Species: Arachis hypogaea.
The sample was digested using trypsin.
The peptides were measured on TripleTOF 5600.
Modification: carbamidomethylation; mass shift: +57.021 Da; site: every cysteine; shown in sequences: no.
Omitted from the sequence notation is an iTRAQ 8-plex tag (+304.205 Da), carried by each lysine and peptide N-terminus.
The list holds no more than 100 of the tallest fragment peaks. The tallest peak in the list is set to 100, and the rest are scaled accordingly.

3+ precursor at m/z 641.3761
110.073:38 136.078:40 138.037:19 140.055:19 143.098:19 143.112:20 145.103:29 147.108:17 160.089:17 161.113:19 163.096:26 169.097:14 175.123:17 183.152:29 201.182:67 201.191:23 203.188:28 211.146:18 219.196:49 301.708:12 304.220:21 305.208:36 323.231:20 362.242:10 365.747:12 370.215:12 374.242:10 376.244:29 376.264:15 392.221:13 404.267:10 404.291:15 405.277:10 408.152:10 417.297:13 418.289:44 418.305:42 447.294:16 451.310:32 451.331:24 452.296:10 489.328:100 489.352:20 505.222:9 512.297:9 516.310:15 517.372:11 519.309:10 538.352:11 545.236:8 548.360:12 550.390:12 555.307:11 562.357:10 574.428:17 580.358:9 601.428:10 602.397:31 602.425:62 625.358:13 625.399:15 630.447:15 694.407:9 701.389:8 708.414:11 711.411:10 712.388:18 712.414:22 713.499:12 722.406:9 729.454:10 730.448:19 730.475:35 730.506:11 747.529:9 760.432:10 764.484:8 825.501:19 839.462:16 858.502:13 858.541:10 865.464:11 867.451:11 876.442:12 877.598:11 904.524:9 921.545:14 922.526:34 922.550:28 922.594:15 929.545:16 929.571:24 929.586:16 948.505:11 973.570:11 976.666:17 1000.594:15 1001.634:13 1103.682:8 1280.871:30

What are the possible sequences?
LALQQAAPLSSSK
Reliability: very strong, 99%

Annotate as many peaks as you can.
b1 (418.289), y1 (451.310), b2 (489.328), y2 (538.352), a3 (574.428), b3 (602.425), y4-H2O (694.407), y11-H2O^2 (708.414), y4 (712.414), b4 (730.475), y5 (825.501), b5 (858.541), y6-H2O (904.524), y6 (922.550), b6 (929.571), b7 (1000.594)

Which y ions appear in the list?
y1, y2, y4, y5 and y6.

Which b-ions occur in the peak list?
b1, b2, b3, b4, b5, b6 and b7.

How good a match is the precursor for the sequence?
Referenced to the computed m/z of 641.3892, the error is -20.4 ppm.